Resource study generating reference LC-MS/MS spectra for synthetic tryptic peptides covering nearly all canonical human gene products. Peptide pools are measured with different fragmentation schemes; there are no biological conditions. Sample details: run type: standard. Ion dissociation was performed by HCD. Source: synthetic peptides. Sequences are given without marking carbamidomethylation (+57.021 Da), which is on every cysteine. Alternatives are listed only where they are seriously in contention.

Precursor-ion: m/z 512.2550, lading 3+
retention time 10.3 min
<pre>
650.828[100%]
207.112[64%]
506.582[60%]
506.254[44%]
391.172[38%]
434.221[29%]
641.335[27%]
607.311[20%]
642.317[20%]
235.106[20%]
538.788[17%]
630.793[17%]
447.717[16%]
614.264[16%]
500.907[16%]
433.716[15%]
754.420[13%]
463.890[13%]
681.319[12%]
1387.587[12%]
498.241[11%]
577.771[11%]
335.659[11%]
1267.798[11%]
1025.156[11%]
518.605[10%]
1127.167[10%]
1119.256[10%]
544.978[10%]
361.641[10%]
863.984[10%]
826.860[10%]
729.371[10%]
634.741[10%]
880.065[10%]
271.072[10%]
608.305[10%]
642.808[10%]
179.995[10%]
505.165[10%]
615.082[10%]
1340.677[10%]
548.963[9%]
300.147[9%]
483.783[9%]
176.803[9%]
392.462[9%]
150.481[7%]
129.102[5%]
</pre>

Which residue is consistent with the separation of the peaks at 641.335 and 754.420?
Gap 113.085: leucine or isoleucine (L/I), residue mass 113.084.

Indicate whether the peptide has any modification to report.
None to report.

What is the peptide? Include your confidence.
SFSHGHQLTQHQK
Probability correct: 99%
Also possible: n/a

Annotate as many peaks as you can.
129.102 = y1-H2O+ | 207.112 = a2+ | 235.106 = b2+ | 391.172 = b7++ | 434.221 = y11+++ | 447.717 = b8++ | 498.241 = b9++ | 506.254 = prec-H2O+++ | 506.582 = prec-NH3+++ | 538.788 = y9++ | 607.311 = y10++ | 630.793 = b11++ | 641.335 = y5+ | 642.317 = y11-NH3++ | 650.828 = y11++ | 754.420 = y6+